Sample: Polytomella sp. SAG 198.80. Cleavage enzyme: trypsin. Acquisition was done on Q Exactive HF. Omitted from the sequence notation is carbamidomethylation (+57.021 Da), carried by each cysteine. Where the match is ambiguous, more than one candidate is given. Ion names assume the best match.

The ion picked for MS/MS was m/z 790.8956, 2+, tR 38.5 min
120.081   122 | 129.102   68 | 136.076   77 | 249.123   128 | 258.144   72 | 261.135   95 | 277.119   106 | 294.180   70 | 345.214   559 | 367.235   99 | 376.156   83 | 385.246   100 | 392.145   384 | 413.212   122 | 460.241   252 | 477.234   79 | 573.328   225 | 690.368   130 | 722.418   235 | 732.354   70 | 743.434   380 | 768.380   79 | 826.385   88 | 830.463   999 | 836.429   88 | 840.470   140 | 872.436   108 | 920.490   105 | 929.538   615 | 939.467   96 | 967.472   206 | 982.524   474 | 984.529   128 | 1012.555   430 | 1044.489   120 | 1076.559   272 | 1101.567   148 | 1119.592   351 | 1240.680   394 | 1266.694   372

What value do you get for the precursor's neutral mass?
That works out to 1579.777 Da: (m/z − 1.00728) × 2.

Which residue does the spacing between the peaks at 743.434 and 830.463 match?
Here the gap is 87.029, a match for serine (S) with its residue mass of 87.032.

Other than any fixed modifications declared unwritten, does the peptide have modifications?
Yes - oxidation on M5.

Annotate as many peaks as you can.
120.081 (imm. F), 129.102 (y1-H2O), 249.123 (a2), 258.144 (int(SGI)), 277.119 (b2), 345.214 (y3), 376.156 (int(DLM[+15.9949])), 392.145 (b3), 460.241 (y4), 573.328 (y5), 743.434 (y7), 830.463 (y8), 929.538 (y9), 1076.559 (y10), 1240.680 (y12-CH4SO)

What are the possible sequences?
FEDLM[+15.9949]VSGIIDPTK [0.99]